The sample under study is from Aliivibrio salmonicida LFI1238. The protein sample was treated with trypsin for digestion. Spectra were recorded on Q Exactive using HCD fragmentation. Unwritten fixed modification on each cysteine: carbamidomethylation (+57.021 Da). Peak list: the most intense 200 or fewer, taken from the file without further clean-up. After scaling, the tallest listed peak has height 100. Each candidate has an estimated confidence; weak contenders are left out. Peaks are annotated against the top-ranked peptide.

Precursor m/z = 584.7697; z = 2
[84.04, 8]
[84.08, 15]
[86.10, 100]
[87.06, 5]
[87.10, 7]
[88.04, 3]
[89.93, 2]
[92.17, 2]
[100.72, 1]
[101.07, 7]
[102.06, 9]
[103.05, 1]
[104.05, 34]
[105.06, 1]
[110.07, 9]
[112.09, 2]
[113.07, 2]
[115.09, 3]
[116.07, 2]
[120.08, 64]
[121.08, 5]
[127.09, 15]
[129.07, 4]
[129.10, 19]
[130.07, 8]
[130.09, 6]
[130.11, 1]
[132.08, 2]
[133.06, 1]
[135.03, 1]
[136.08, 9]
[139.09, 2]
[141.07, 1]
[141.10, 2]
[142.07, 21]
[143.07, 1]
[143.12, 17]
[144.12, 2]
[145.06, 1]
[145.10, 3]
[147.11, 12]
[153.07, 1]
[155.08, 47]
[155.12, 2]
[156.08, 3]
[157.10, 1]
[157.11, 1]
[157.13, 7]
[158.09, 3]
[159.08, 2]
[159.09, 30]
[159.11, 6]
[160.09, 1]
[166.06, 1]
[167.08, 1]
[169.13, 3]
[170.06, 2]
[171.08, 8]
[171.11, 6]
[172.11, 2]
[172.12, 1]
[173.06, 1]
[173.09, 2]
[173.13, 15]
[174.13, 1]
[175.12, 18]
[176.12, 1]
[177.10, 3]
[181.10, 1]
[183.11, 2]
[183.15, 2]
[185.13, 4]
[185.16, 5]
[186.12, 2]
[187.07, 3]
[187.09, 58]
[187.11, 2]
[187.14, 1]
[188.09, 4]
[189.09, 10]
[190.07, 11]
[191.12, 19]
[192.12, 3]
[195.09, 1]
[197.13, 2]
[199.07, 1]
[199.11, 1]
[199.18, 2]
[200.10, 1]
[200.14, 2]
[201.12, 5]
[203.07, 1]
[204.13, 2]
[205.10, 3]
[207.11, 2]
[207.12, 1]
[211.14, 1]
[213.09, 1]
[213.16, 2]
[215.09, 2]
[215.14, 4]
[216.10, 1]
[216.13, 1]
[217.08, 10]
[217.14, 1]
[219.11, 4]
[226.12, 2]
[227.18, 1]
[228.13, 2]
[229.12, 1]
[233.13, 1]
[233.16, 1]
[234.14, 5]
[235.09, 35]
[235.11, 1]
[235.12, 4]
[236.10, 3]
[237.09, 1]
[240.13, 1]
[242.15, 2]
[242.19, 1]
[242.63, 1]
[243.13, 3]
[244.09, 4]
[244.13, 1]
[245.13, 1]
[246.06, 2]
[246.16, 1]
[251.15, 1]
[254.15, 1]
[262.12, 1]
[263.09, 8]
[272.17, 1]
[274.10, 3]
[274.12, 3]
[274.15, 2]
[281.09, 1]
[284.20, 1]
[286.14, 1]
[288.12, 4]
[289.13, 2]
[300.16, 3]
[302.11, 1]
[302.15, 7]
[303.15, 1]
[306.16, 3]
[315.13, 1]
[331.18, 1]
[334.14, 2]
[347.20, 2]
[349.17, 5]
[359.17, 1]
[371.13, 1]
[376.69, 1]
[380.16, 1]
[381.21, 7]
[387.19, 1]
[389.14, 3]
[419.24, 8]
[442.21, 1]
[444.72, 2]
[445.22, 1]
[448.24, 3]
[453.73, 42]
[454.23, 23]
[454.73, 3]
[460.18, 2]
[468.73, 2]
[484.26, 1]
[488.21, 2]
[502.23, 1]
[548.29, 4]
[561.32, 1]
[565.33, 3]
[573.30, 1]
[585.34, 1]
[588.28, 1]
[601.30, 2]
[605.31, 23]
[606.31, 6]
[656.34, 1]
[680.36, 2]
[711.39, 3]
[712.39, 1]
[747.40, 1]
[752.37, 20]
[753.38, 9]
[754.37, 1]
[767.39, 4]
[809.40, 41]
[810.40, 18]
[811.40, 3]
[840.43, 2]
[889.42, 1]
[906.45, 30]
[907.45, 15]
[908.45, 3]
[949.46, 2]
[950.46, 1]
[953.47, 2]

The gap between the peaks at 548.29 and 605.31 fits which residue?
A difference of 57.02 is observed; it matches glycine (G), residue mass 57.02.

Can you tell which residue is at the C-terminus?
The residue is arginine (R).

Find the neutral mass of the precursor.
Neutral mass: 1167.525 Da; formula: (m/z − 1.00728) × 2.

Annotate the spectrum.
[(175.12, "y1"), (306.16, "y2"), (419.24, "y3"), (548.29, "y4"), (605.31, "y5"), (752.37, "y6"), (376.69, "y6^2+"), (809.40, "y7"), (906.45, "y8"), (453.73, "y8^2+"), (263.09, "b2"), (157.11, "y1-H2O"), (158.09, "y1-NH3"), (289.13, "y2-NH3"), (588.28, "y5-NH3"), (889.42, "y8-NH3"), (444.72, "y8-H2O^2+"), (235.09, "a2"), (127.09, "PG-CO internal"), (155.08, "PG internal"), (159.08, "GE-CO internal"), (177.10, "GF-CO internal"), (187.07, "GE internal"), (205.10, "GF internal"), (215.14, "EL-CO internal"), (217.14, "LM-CO internal"), (243.13, "EL internal"), (245.13, "LM internal"), (262.12, "GFG internal"), (300.16, "GEL internal"), (302.15, "PGF internal"), (334.14, "FGE internal"), (359.17, "PGFG internal"), (488.21, "PGFGE internal"), (601.30, "PGFGEL internal"), (84.04, "imm(E-H2O)"), (86.10, "imm(L/I)"), (102.06, "imm(E)"), (104.05, "imm(M)"), (112.09, "imm(R-NH3)"), (120.08, "imm(F)"), (87.10, "imm(L/I) iso1"), (105.06, "imm(M) iso1"), (121.08, "imm(F) iso1"), (156.08, "PG internal iso1"), (176.12, "y1 iso1"), (236.10, "a2 iso1"), (303.15, "PGF internal iso1"), (445.22, "y8-H2O^2+ iso1"), (454.23, "y8^2+ iso1"), (454.73, "y8^2+ iso2"), (606.31, "y5 iso1"), (753.38, "y6 iso1"), (754.37, "y6 iso2"), (810.40, "y7 iso1"), (811.40, "y7 iso2"), (907.45, "y8 iso1"), (908.45, "y8 iso2")]

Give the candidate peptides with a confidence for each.
1) MMPGFGELMR (very high, 99%)
Probable second peptide in the scan: TDWSDAIFSK [z=2] - y1 147.11, b2 217.08, y2 234.14, y3 381.21, y5 565.33, y6 680.36, y7 767.39, y8 953.47